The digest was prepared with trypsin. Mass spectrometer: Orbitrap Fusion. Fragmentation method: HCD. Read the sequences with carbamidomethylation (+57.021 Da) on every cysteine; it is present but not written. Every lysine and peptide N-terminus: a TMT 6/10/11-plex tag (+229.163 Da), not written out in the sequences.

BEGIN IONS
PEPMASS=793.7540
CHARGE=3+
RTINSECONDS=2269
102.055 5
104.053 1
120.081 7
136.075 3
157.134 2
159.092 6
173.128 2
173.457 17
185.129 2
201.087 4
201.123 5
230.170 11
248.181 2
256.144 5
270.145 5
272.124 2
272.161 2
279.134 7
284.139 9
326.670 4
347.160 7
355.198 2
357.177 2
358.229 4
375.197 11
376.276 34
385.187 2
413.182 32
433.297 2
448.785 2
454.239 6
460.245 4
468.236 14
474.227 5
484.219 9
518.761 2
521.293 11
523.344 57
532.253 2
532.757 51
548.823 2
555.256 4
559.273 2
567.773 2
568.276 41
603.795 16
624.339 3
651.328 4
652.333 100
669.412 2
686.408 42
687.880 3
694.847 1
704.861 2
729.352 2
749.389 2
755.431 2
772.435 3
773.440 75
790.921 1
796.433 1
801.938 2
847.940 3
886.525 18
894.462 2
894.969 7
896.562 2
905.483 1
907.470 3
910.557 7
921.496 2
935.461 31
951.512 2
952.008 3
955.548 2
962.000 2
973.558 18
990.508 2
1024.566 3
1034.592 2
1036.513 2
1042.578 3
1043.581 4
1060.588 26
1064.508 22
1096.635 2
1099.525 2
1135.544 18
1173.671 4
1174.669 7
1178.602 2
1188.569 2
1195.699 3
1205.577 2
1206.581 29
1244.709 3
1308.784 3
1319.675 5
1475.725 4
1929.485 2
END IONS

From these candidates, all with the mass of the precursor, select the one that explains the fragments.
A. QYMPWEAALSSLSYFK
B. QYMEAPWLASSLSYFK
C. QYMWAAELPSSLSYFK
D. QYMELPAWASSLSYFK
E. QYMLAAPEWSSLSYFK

A, namely QYMPWEAALSSLSYFK.

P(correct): 99%
Fragment matches: 102.055 is imm(E); 104.053 is imm(M); 120.081 is imm(F); 136.075 is imm(Y); 157.134 is int. AL-CO; 159.092 is imm(W); 173.128 is int. LS-CO; 185.129 is int. AL; 201.087 is int. EA; 201.123 is int. LS; 230.170 is whole tag; 256.144 is int. PW-CO; 272.124 is int. EAA; 272.161 is int. ALS; 284.139 is int. PW; 358.229 is b1; 376.276 is y1; 413.182 is int. PWE; 484.219 is int. PWEA; 521.293 is b2; 523.344 is y2; 555.256 is int. PWEAA; 624.339 is a3; 652.333 is b3; 686.408 is y3; 749.389 is b4; 755.431 is y4-H2O; 773.440 is y4; 886.525 is y5; 907.470 is a5; 935.461 is b5; 955.548 is y6-H2O; 973.558 is y6; 1036.513 is a6; 1042.578 is y7-H2O; 1043.581 is y7-H2O isotope; 1060.588 is y7; 1064.508 is b6; 1135.544 is b7; 1173.671 is y8; 1188.569 is b8-H2O; 1206.581 is b8; 1244.709 is y9; 1319.675 is b9; 1475.725 is b11-H2O